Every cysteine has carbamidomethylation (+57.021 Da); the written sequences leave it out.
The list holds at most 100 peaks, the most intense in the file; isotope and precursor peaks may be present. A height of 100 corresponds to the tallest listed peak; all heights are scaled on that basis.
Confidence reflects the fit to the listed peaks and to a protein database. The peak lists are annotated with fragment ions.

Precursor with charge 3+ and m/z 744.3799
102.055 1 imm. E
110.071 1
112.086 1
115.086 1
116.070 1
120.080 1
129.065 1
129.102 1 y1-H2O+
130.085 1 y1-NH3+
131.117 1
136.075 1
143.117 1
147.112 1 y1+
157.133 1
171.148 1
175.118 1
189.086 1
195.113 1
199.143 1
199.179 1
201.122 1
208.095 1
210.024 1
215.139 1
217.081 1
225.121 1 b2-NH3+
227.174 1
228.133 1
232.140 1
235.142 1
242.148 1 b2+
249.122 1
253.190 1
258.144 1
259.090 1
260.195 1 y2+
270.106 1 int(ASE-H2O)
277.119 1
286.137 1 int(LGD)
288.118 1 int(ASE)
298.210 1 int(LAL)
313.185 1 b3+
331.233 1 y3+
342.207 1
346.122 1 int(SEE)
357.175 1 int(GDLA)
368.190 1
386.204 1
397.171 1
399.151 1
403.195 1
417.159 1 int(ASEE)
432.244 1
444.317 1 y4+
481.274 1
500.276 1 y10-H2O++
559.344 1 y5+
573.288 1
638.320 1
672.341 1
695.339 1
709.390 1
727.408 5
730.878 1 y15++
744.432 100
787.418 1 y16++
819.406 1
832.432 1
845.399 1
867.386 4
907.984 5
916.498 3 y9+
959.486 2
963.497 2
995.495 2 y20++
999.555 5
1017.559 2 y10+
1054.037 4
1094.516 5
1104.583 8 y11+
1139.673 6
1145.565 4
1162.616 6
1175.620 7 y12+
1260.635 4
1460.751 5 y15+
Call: LQASEELGDLASTGGDKDLALK (confidence 99%)
Modifications: none | Calculated monoisotopic mass: 2230.1329 Da | Mass error: -6.7 ppm | Share of listed intensity explained: 18% | Source protein: Clathrin heavy chain (PPAR00522_LOCUS12783, A0A7S0V4E8) | Neutral mass: 2230.118 Da

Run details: This sample is of Polytomella sp. SAG 198.80 origin. Proteins were cut into peptides with trypsin. Acquired on Q Exactive HF.